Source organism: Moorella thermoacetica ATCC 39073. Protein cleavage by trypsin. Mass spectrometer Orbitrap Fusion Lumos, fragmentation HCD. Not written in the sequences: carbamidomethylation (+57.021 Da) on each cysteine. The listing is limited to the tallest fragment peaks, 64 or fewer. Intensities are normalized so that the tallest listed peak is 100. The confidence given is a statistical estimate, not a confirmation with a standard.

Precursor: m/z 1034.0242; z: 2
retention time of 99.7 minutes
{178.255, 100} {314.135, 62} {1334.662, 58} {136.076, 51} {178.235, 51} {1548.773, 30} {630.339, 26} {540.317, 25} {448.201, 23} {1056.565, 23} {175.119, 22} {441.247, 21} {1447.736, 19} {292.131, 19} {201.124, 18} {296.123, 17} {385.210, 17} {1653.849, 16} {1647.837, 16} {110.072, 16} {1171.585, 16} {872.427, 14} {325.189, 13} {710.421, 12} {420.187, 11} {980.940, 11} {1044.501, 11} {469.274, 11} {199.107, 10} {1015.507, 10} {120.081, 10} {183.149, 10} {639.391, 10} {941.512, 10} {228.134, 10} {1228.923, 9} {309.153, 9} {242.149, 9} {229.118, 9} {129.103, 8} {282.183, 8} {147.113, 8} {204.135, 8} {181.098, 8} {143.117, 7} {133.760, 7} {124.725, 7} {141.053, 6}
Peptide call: AGYQVTIYDALNQPGGMLR
Confidence in the match: confident, 99%
Mods: none; Elemental formula: C91H143N25O28S; Monoisotopic mass: 2066.0255 Da; Bond coverage: 10 of 18; Peptide ends: one end was not made by the enzyme; Residues the ladder does not order: A1-Y3, A10-L11, N12-Q13, P14-L18
Annotated peaks:
{178.255, 100}[?] {314.135, 62}[?] {1334.662, 58}[y12] {136.076, 51}[immonium Y] {178.235, 51}[?] {1548.773, 30}[y14] {630.339, 26}[y6] {540.317, 25}[?] {448.201, 23}[?] {1056.565, 23}[y10] {175.119, 22}[y1] {441.247, 21}[?] {1447.736, 19}[y13] {292.131, 19}[b3] {201.124, 18}[?] {296.123, 17}[?] {385.210, 17}[?] {1653.849, 16}[?] {1647.837, 16}[y15] {110.072, 16}[?] {1171.585, 16}[y11] {872.427, 14}[y8] {325.189, 13}[?] {710.421, 12}[?] {420.187, 11}[b4] {980.940, 11}[?] {1044.501, 11}[?] {469.274, 11}[?] {199.107, 10}[?] {1015.507, 10}[?] {120.081, 10}[?] {183.149, 10}[?] {639.391, 10}[?] {941.512, 10}[?] {228.134, 10}[?] {1228.923, 9}[?] {309.153, 9}[?] {242.149, 9}[?] {229.118, 9}[?] {129.103, 8}[?] {282.183, 8}[?] {147.113, 8}[?] {204.135, 8}[?] {181.098, 8}[?] {143.117, 7}[?] {133.760, 7}[?] {124.725, 7}[?] {141.053, 6}[?]